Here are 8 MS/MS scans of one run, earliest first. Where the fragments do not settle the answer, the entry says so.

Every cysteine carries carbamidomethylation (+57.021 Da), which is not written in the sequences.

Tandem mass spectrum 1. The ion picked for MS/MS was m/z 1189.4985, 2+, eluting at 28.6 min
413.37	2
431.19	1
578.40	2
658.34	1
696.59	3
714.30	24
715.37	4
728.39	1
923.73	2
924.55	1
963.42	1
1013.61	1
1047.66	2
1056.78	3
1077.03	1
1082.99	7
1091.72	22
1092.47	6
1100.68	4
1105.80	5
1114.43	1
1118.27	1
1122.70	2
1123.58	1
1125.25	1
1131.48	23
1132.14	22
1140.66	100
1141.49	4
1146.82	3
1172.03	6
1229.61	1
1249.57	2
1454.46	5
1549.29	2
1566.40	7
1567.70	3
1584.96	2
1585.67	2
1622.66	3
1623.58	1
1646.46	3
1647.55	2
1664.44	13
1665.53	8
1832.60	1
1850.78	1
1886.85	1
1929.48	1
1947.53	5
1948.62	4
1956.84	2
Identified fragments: 714.30 is y7+ | 1454.46 is y14+ | 1622.66 is y16+ +PA | 1105.80 is y20++ | 1664.44 is b15+ | 1832.60 is b17+ +PA | 1947.53 is b18+ +D | 1132.14 is b10-H2O+ | 1566.40 is b15-H3PO4+ | 1646.46 is b15-H2O+ | 1140.66 is p-H3PO4++ | 715.37 is y7+ 13C | 1623.58 is y16+ 13C | 1665.53 is b15+ 13C | 1948.62 is b18+ 13C
Interpretation: APRS[+79.9663]PS[+79.9663]PAPENTPSDPADQGAR (98%)
Mods: phosphorylation on S4 and phosphorylation on S6
Theoretical neutral mass: 2376.9737 Da
Bond coverage: 6 of 21
Source protein: Zinc finger protein ZFPM1 (Zfpm1, O35615)
Observed mass: 2376.982 Da
Order not shown by the fragments: A1-P2, R3-S6, P7-A8, P9-D15, P16-A17, Q19-R22

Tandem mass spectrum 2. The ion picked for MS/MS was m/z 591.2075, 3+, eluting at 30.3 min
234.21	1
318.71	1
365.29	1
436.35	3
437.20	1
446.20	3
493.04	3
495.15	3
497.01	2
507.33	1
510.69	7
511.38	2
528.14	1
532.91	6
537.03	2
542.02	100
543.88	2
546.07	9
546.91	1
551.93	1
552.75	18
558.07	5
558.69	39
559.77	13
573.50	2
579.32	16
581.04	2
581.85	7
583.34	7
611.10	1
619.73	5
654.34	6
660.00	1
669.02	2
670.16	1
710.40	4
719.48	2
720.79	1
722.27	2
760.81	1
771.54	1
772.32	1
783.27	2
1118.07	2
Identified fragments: 436.35 is y4+ | 583.34 is y5+ +F | 654.34 is y6+ +A | 783.27 is y7+ +E | 495.15 is b8++ | 719.48 is b12++ | 542.02 is y10-H3PO4++ | 581.85 is y10-H2O++ | 446.20 is b8-H3PO4++ | 510.69 is b9-H3PO4++ | 546.07 is b10-H3PO4++ | 619.73 is b11-H3PO4++ | 710.40 is b12-H2O++ | 558.69 is p-H3PO4+++ | 437.20 is y4+ 13C
Interpretation: THS[+79.9663]DAS[+79.9663]DDEAFTTSK (35%); alternatively T[+79.9663]HSDAS[+79.9663]DDEAFTTSK (35%); alternatively T[+79.9663]HS[+79.9663]DASDDEAFTTSK (30%)
Source protein: Rho GTPase-activating protein 5 (Arhgap5, P97393)
Observed mass: 1770.601 Da

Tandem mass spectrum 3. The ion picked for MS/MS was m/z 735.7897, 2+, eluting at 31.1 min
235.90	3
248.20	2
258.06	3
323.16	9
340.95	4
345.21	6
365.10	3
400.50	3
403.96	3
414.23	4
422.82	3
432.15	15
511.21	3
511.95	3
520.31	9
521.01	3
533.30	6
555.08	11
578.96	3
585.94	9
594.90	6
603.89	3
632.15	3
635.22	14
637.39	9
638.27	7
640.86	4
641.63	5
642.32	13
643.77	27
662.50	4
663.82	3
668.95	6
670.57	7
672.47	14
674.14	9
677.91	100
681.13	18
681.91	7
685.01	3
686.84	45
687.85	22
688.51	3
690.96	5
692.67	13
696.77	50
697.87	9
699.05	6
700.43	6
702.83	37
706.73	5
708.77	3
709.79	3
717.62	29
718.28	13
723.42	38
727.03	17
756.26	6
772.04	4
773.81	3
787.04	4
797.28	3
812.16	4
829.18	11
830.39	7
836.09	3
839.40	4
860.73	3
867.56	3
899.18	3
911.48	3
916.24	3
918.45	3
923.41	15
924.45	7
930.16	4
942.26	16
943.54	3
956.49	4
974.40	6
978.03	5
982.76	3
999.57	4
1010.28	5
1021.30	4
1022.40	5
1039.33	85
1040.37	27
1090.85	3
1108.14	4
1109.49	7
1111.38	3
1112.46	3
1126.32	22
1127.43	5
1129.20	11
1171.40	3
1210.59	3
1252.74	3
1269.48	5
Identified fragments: 555.08 is y5+ | 829.18 is y7+ +NC | 942.26 is y8+ +L | 1039.33 is y9+ +P | 520.31 is y9++ | 1126.32 is y10+ +S | 643.77 is y11++ +C | 692.67 is y12++ +P | 432.15 is b4+ | 642.32 is b6+ +PL | 756.26 is b7+ +N | 916.24 is b8+ +C | 812.16 is y7-NH3+ | 1021.30 is y9-H2O+ | 1022.40 is y9-NH3+ | 899.18 is b8-NH3+ | 1129.20 is b11-H3PO4+ | 686.84 is p-H3PO4++ | 727.03 is p-H2O++ | 1040.37 is y9+ 13C | 1127.43 is y10+ 13C
Interpretation: SPCSPLNCGSS[+79.9663]PK (75%); alternatively SPCSPLNCGS[+79.9663]SPK (25%)
Source protein: Protein tyrosine phosphatase domain-containing protein 1 (Ptpdc1, Q6NZK8)
Observed mass: 1469.565 Da

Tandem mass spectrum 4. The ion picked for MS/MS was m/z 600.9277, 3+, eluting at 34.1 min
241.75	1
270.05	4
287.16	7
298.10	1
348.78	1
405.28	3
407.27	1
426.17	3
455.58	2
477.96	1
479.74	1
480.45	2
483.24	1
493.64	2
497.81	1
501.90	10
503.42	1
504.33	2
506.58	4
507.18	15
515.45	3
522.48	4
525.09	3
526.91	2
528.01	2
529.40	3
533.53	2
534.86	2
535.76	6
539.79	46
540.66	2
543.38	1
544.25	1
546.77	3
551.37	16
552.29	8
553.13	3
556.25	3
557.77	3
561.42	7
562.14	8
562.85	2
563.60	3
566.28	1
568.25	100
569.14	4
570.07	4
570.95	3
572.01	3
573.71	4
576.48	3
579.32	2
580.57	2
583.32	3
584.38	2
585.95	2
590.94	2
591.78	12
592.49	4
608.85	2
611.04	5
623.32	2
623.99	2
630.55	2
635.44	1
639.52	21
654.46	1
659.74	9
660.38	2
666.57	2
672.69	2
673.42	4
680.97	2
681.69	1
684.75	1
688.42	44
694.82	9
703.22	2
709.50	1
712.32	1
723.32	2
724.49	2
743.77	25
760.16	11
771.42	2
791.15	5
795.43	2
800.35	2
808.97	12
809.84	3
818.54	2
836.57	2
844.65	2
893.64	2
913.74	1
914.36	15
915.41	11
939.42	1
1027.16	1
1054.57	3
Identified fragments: 546.77 is y8++ | 659.74 is y10++ +PE | 688.42 is y11++ +G | 501.90 is y12+++ +Q | 808.97 is y13++ +I | 426.17 is b4+ | 639.52 is y11-H3PO4++ | 760.16 is y13-H3PO4++ | 507.18 is y13-H3PO4+++ | 795.43 is y14-H3PO4++ | 562.14 is y9-H3PO4++ or b6-H2O+ | 743.77 is y12-NH3++ or y12-H2O++ | 568.25 is p-H3PO4+++
Interpretation: LAIQGPEDS[+79.9663]PSRQS[+79.9663]R (75%); alternatively LAIQGPEDS[+79.9663]PS[+79.9663]RQSR (15%); alternatively LAIQGPEDSPS[+79.9663]RQS[+79.9663]R (10%)
Source protein: Myeloid leukemia factor 2 (Mlf2, Q99KX1)
Observed mass: 1799.761 Da

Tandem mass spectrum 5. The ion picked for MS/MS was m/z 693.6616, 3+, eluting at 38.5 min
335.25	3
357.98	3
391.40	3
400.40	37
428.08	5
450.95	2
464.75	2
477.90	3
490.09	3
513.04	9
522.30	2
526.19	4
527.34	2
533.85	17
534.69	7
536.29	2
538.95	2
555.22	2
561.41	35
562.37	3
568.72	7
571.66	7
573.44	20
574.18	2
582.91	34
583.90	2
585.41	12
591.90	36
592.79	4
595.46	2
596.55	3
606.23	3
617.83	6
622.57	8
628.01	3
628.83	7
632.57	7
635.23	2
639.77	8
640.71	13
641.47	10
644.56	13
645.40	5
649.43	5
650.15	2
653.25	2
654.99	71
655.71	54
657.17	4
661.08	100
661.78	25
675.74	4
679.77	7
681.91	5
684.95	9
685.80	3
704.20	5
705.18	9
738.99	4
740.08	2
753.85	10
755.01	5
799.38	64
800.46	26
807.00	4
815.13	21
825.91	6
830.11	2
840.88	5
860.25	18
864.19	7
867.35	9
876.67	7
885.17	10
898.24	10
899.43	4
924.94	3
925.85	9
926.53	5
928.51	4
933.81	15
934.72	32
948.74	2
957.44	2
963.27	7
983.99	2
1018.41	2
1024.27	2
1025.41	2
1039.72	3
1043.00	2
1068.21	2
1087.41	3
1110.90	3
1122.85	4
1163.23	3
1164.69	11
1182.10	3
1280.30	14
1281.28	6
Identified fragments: 573.44 is y5+ | 799.38 is y7+ +PE | 400.40 is y7++ | 513.04 is y9++ +PQ | 561.41 is y10++ +P | 644.56 is y11++ +S[+79.9663] | 815.13 is y14++ +PRS | 898.24 is y15++ +S[+79.9663] | 933.81 is y16++ +A | 704.20 is b6+ | 1280.30 is b11+ | 885.17 is y16-H3PO4++ | 860.25 is b8-H3PO4+ | 957.44 is b9-H3PO4+ | 591.90 is b11-H3PO4++ | 705.18 is b13-H3PO4++ | 640.71 is b11++ or b12-H3PO4++ | 753.85 is b13++ or b14-H3PO4++ | 661.08 is p-H3PO4+++ | 800.46 is y7+ 13C | 1281.28 is b11+ 13C
Interpretation: VLAS[+79.9663]PRSS[+79.9663]PPQPEPSTLR (85%); alternatively VLAS[+79.9663]PRS[+79.9663]SPPQPEPSTLR (15%)
Mods: phosphorylation on S4 and phosphorylation on S8
Theoretical neutral mass: 2077.9599 Da
Bond coverage: 9 of 17
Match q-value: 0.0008
Source protein: Zinc finger and SCAN domain containing 18 (Zscan18, E9PUD6)
Observed mass: 2077.963 Da
Order not shown by the fragments: V1-L2, P5-R6, P10-Q11, P12-E13, P14-R18

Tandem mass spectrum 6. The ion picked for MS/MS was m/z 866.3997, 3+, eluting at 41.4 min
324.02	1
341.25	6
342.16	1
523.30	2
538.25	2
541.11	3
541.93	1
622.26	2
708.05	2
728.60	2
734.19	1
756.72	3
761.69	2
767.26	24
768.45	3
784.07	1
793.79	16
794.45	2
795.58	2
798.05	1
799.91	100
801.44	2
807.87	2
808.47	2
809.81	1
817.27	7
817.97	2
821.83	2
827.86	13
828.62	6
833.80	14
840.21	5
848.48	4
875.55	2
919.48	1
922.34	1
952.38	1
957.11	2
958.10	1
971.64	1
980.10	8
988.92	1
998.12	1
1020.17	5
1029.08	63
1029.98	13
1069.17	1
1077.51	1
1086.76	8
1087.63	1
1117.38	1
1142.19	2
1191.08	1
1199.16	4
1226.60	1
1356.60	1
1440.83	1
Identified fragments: 538.25 is y10++ | 756.72 is y14++ | 840.21 is y15++ +S[+79.9663] | 875.55 is y16++ +A | 1029.08 is y19++ +PPL | 1199.16 is y22++ +PQD | 799.91 is y22+++ | 541.11 is b5+ | 848.48 is b8+ +PPL | 980.10 is y19-H3PO4++ | 1020.17 is y19-H2O++ | 793.79 is y22-H2O+++ | 523.30 is b5-H2O+ | 801.44 is b15-H2O++ | 817.97 is b16-H3PO4++ | 767.26 is y22-H3PO4+++ or y21+++ | 833.80 is p-H3PO4+++ | 541.93 is b5+ 13C
Interpretation: LSPQDPPLAS[+79.9663]PATS[+79.9663]PLTSEKGSEK (70%); alternatively LSPQDPPLAS[+79.9663]PAT[+79.9663]SPLTSEKGSEK (5%)
Observed mass: 2596.177 Da

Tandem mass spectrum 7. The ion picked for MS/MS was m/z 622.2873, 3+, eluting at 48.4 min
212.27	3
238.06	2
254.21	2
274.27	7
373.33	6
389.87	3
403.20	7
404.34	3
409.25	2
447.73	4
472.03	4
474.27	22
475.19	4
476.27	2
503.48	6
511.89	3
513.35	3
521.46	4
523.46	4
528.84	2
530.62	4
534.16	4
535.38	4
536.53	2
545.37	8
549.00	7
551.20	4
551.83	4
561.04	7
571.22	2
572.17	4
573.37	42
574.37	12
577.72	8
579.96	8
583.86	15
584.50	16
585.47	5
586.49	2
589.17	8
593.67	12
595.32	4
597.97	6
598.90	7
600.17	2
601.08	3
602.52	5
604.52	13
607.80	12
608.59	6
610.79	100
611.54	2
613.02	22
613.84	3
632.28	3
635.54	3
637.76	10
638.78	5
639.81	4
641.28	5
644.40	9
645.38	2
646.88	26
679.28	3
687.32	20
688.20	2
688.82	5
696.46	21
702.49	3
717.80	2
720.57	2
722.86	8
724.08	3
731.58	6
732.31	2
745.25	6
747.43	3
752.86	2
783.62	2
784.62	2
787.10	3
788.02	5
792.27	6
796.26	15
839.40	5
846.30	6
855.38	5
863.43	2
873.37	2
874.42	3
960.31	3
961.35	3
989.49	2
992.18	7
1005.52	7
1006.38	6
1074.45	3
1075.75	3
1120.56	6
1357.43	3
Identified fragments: 274.27 is y2+ +VR | 403.20 is y3+ +E | 474.27 is y4+ +A | 573.37 is y5+ +V | 644.40 is y6+ +A | 792.27 is b6+ | 1120.56 is b9+ +SLQ | 610.79 is b10++ +T | 646.88 is b11++ +A | 696.46 is b12++ +V | 796.26 is b14++ +AE | 447.73 is b8-H3PO4++ | 511.89 is b9-H3PO4++ | 597.97 is b11-H3PO4++ | 637.76 is b11-H2O++ | 687.32 is b12-H2O++ | 747.43 is b14-H3PO4++ | 404.34 is y3+ 13C | 475.19 is y4+ 13C | 574.37 is y5+ 13C | 645.38 is y6+ 13C
Interpretation: KS[+79.9663]SS[+79.9663]LESLQTAVAEVR (20%); alternatively KS[+79.9663]S[+79.9663]SLESLQTAVAEVR (20%); alternatively KSS[+79.9663]S[+79.9663]LESLQTAVAEVR (20%); alternatively KSSS[+79.9663]LES[+79.9663]LQTAVAEVR (15%)
Observed mass: 1863.840 Da

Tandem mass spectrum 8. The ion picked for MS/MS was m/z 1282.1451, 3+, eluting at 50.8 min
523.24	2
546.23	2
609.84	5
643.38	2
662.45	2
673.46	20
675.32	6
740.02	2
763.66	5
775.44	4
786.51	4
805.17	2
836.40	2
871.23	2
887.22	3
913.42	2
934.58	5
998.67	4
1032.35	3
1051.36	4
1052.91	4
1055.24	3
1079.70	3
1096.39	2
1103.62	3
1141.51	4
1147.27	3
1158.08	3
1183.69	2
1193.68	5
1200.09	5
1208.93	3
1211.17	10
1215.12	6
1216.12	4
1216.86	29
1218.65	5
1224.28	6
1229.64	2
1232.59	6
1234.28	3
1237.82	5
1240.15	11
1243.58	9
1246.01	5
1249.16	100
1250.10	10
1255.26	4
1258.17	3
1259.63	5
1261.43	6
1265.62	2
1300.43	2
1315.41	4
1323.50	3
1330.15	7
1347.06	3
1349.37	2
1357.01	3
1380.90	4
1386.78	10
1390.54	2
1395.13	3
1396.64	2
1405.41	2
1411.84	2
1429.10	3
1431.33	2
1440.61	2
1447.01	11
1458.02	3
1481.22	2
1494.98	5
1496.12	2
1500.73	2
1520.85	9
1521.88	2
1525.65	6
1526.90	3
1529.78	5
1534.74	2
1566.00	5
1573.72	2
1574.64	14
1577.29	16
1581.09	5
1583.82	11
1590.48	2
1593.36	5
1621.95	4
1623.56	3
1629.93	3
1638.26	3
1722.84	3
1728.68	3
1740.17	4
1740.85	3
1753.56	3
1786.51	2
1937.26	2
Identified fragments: 887.22 is y8+ | 1147.27 is y10+ +ME | 1315.41 is y23++ | 1583.82 is y27++ | 1055.24 is b8+ | 1330.15 is b10+ +CD | 1529.78 is b25++ | 1937.26 is b16-H3PO4+ | 1300.43 is b22-H3PO4++ | 1520.85 is b25-H2O++ | 1577.29 is b26-H2O++ | 1786.51 is b31-H3PO4++ | 1386.78 is y24-NH3++ or y24-H2O++ | 1574.64 is y27-H2O++ or y27-NH3++ | 1249.16 is p-H3PO4+++
Interpretation: NSYWQCSECDQAGS[+79.9663]S[+79.9663]DMEAEMAMETLPDGTKR (98%)
Mods: phosphorylation on S14 and phosphorylation on S15
Theoretical neutral mass: 3843.3905 Da
Bond coverage: 7 of 31
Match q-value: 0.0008
Source protein: PHD finger protein 14 (Phf14, Q9D4H9)
Observed mass: 3843.413 Da
Order not shown by the fragments: N1-Q5, C6-E8, Q11-A22, M23-E24, L26-R32

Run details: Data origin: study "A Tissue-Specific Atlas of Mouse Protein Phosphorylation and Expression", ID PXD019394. Organism: Mus musculus. Sample conditions: run type: fraction series; material: testis; extract: phosphopeptides, SCX-IMAC enrichment; fraction: 5. Enzyme used for proteolysis: trypsin. Peptides were fragmented with CID and the spectra were recorded on LTQ Orbitrap. MS2 resolution: low (0.5 m/z tolerance).